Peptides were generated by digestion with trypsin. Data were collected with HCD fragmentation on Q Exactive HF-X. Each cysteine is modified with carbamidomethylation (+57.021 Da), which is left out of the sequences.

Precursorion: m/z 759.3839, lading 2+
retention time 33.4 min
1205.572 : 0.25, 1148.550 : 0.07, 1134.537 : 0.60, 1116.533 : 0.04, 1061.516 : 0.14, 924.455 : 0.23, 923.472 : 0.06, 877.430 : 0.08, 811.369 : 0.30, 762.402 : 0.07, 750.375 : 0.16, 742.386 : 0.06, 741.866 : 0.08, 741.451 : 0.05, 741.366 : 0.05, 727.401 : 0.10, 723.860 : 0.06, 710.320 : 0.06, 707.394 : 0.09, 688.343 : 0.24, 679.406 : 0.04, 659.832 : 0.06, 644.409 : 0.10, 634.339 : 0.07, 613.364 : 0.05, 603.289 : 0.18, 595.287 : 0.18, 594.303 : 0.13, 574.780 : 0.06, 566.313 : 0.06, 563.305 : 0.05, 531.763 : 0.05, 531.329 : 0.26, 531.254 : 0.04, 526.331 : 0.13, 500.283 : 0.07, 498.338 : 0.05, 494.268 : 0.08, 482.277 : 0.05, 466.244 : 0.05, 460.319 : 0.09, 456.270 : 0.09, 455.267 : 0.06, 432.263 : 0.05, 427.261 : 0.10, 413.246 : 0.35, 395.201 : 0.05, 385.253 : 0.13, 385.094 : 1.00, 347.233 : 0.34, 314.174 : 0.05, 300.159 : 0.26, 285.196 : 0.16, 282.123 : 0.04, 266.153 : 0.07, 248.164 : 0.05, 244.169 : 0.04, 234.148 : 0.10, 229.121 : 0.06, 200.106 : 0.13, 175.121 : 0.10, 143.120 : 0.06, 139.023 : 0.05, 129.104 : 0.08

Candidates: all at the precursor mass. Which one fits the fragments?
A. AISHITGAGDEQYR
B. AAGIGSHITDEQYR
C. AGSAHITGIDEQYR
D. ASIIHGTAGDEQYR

The peptide is AAGIGSHITDEQYR (B). Matched b and y ion counts: 6 for A, 18 for B, 6 for C and 6 for D.

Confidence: high
Assignments:
y1 175.121
y3 466.244
y4 595.287
y5 710.320
y6 811.369
y7 924.455
y8 1061.516
y9 1148.550
y9^2 574.780
y10 1205.572
y10^2 603.289
y11^2 659.832
y12^2 688.343
y13^2 723.860
b3 200.106
b7 594.303
b8 707.394
b10 923.472
a7 566.313
precursor-H2O^2 750.375
internal GSH 282.123